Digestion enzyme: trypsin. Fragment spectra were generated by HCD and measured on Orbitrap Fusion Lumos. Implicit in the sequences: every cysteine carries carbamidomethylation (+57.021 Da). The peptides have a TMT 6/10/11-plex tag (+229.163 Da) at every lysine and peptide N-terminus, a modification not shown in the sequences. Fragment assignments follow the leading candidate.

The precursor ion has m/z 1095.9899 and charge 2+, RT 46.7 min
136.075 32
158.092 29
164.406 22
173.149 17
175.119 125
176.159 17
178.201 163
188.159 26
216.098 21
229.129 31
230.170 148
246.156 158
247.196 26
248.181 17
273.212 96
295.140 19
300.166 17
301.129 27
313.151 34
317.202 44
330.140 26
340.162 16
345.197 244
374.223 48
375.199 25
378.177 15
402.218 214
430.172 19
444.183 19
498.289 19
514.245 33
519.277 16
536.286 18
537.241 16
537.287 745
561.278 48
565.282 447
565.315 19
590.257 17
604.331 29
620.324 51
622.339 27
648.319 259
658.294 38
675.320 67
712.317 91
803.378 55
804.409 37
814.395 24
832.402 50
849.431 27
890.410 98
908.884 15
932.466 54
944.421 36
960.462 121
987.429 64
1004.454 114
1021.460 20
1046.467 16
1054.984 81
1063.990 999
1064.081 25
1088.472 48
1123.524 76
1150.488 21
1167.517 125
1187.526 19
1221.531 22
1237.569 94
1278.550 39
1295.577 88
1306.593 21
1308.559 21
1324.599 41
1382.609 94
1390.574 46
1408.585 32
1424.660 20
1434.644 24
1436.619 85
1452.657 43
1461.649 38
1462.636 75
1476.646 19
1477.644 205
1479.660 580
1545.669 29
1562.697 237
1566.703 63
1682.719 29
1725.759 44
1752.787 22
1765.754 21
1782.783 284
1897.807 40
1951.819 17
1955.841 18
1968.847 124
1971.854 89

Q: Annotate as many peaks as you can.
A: 1063.990 p-CH4SO++, 537.287 a3, 1479.660 y12, 565.282 b3, 1782.783 y15-CH4SO, 648.319 b4-CH4SO, 345.197 b1, 1562.697 y13-CH4SO, 402.218 b2, 246.156 y2, 230.170 whole tag, 1167.517 y9, 175.119 y1, 960.462 b7-CH4SO, 1004.454 y8, 890.410 y7, 1237.569 b9-CH4SO, 1382.609 y11, 712.317 b4, 1295.577 y10, 1123.524 b8-CH4SO, 1462.636 y12-NH3, 675.320 y5, 987.429 y8-NH3, 1566.703 b12-CH4SO, 803.378 y6, 832.402 b6-CH4SO, 561.278 y4, 374.223 a2, 317.202 a1, 1725.759 y14-CH4SO, 1452.657 b11-CH4SO, 1324.599 b10-CH4SO, 1278.550 y10-NH3, 1461.649 y12-H2O, 658.294 y5-NH3, 313.151 int. PSQ, 136.075 Y immonium, 229.129 y2-NH3, 158.092 y1-NH3, 301.129 int. NW, 330.140 int. NSQ, 375.199 y3, 1752.787 b13-CH4SO, 1150.488 y9-NH3, 216.098 int. SQ, 444.183 int. NSQN, 430.172 int. NWE, 295.140 int. PSQ-H2O, 1187.526 b8, 590.257 int. PSQYN

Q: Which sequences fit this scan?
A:
* DGYM[Oxidation]PSQYNSQNWEAR	99%

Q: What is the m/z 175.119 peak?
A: The signal at m/z 175.119 corresponds to y1, namely the last residue (R), charge 1+.

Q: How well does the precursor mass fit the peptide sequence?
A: m/z (calc) = 1095.9892; error = +0.6 ppm.

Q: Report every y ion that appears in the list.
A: y1, y2, y3, y4, y5, y6, y7, y8, y9, y10, y11 and y12.